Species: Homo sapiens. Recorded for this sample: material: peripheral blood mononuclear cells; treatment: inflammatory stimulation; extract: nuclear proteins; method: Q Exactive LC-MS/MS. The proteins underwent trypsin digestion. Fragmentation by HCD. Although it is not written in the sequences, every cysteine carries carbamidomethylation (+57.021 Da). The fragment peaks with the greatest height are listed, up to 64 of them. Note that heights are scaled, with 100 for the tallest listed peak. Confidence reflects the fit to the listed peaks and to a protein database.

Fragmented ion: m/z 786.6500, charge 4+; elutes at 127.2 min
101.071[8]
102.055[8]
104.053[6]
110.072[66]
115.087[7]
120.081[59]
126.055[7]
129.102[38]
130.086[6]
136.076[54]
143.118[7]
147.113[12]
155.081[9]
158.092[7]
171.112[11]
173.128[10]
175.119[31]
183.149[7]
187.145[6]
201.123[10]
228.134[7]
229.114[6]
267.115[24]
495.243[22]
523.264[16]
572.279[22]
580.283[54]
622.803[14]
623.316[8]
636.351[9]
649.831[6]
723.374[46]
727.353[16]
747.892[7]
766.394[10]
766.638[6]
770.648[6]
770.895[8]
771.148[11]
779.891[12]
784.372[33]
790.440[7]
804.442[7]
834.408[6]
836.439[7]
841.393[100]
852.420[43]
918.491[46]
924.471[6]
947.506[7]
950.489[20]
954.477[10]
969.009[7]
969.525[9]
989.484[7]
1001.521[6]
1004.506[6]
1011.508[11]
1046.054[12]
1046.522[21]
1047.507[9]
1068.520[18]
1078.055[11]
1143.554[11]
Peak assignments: 110.072 Imm-H | 120.081 Imm-F | 723.374 y6 | 852.420 y7 | 175.119 y1 | 572.279 y10++ | 495.243 y8++ | 950.489 b16++ | 622.803 y11++ | 779.891 b13++ | 1143.554 y10 | 1078.055 b19++ | 636.351 y5 | 102.055 Imm-E | 770.895 b13-H2O++ | 989.484 y8 | 158.092 y1-NH3 | 836.439 b14++ | 770.648 parent-CH4SO++++ | 649.831 b11++ | 834.408 y7-H2O | 104.053 Imm-M
Plausible peptides:
1. NFDRENVRIPGM[Oxidation]LIIDTPGHESFSNLR (prob. 90%)
Modified residues: oxidation on M12
Chemical formula: C136H215N41O43S
Calculated monoisotopic mass: 3142.5618 Da
Matched intensity: 39%